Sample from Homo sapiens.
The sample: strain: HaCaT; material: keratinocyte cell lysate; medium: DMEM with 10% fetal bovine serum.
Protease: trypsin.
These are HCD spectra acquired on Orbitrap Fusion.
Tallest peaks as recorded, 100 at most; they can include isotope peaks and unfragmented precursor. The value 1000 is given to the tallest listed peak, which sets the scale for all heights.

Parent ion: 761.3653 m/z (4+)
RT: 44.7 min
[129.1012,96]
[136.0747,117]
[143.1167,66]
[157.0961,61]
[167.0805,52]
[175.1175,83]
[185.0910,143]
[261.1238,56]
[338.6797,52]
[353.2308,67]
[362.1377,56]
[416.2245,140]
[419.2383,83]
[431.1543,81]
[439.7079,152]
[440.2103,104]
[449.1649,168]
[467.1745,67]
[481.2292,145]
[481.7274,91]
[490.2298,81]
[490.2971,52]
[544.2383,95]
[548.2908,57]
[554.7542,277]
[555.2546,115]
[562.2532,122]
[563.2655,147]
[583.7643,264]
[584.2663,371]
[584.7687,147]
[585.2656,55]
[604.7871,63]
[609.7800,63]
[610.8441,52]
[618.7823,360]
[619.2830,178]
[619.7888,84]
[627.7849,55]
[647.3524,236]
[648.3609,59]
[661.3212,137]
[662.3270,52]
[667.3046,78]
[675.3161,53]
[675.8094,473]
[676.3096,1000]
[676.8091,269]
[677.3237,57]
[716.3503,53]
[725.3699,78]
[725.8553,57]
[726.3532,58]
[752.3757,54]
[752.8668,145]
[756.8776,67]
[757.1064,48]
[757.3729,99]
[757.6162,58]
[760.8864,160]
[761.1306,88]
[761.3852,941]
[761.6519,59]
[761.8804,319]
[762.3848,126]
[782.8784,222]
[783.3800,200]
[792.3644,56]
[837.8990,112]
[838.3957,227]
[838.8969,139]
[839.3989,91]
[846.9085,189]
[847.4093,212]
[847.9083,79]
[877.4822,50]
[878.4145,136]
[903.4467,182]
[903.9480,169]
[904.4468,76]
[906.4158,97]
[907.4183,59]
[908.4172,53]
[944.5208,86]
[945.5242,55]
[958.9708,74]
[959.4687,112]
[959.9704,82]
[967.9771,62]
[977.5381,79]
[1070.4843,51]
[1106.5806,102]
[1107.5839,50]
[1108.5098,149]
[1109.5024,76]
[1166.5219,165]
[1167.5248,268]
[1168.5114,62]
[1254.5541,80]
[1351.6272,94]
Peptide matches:
#1 RPVHGESDTEQLQDDDIETTKVEMLR at M+1: 85%
PTMs: none
Chemical formula: C125H205N37O49S
Calculated mass: 3040.4408 Da
Share of listed intensity explained: 39%
Bond coverage: 16 of 25
Precursor neutral mass: 3041.432 Da (M+1 peak)
Matched peaks:
y1 175.12
b6^2+ 338.68
b3 353.23
y3 419.24
b8^2+ 439.71
b8^2+ 13C 440.21
b9-H2O^2+ 481.23
b9-H2O^2+ 13C 481.73
b9^2+ 490.23
b4 490.30
y4 548.29
b10^2+ 554.75
b10^2+ 13C 555.25
b11-H2O^2+ 609.78
b11^2+ 618.78
b11^2+ 13C 619.28
b11^2+ 13C2 619.79
y5 647.35
y5 13C 648.36
b12^2+ 675.32
y12-H2O^2+ 716.35
y12^2+ 725.37
y13^2+ 782.88
y13^2+ 13C 783.38
y14-H2O^2+ 837.90
y14-NH3^2+ 838.40
y14-NH3^2+ 13C 838.90
y14-NH3^2+ 13C2 839.40
y14^2+ 846.91
y14^2+ 13C 847.41
y14^2+ 13C2 847.91
b8 878.41
y15^2+ 903.45
y15^2+ 13C 903.95
y15^2+ 13C2 904.45
y16-NH3^2+ 958.97
y16-NH3^2+ 13C 959.47
y16-NH3^2+ 13C2 959.97
y8 977.54
y9 1106.58
y9 13C 1107.58
b10 1108.51